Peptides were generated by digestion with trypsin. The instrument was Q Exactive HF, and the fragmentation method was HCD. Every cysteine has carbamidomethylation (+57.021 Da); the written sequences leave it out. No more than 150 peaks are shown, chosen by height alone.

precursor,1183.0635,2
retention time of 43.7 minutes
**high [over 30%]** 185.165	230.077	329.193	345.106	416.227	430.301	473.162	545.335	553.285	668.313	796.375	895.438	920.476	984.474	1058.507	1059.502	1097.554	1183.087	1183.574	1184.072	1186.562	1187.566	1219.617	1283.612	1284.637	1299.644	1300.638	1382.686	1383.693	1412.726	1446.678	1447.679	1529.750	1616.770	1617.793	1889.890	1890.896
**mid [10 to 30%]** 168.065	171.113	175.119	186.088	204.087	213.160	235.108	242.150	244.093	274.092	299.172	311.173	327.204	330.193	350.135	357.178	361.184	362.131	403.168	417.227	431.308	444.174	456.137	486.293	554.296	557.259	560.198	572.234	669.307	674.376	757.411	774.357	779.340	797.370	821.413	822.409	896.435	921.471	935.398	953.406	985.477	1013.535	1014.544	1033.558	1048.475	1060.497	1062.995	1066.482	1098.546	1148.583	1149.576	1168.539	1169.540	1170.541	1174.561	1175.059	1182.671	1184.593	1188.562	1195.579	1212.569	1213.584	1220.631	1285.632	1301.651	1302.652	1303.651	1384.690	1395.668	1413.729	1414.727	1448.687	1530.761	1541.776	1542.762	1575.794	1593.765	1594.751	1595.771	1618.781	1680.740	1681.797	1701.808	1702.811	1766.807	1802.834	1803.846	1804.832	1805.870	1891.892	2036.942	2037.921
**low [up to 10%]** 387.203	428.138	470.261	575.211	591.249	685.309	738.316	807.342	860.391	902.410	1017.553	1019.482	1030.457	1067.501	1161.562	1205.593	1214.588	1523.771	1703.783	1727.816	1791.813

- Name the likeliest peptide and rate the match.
  GLASFSTCELIQYVQDHSPGR - very strong

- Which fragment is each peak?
    171.113 b2
  175.119 y1
  242.150 b3
  311.173 b4-18
  329.193 y3
  330.193 y3 13C
  403.168 CEL internal
  416.227 y4
  417.227 y4 13C
  553.285 y5
  668.313 y6
  779.340 y7-17
  796.375 y7
  895.438 y8
  896.435 y8 13C
  935.398 b9-18
  953.406 b9
  1048.475 b10-18
  1058.507 y9
  1059.502 y9 13C
  1060.497 y9 13C2
  1066.482 b10
  1067.501 b19^2
  1161.562 b11-18
  1168.539 y10-18
  1169.540 y10-17
  1170.541 y10-17 13C
  1174.561 precursor-17^2
  1175.059 precursor-17^2 13C
  1186.562 y10
  1187.566 y10 13C
  1188.562 y10 13C2
  1299.644 y11
  1300.638 y11 13C
  1301.651 y11 13C2
  1302.652 y11 13C3
  1412.726 y12
  1413.729 y12 13C
  1414.727 y12 13C2
  1523.771 y13-18
  1541.776 y13
  1701.808 y14
  1702.811 y14 13C
  1802.834 y15
  1803.846 y15 13C
  1889.890 y16
  1890.896 y16 13C
  1891.892 y16 13C2
  2036.942 b18

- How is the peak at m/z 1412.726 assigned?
  The ion y12 gives the peak at m/z 1412.726; it corresponds to the last 12 residues (LIQYVQDHSPGR), charge 1+.

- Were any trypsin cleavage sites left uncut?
  None.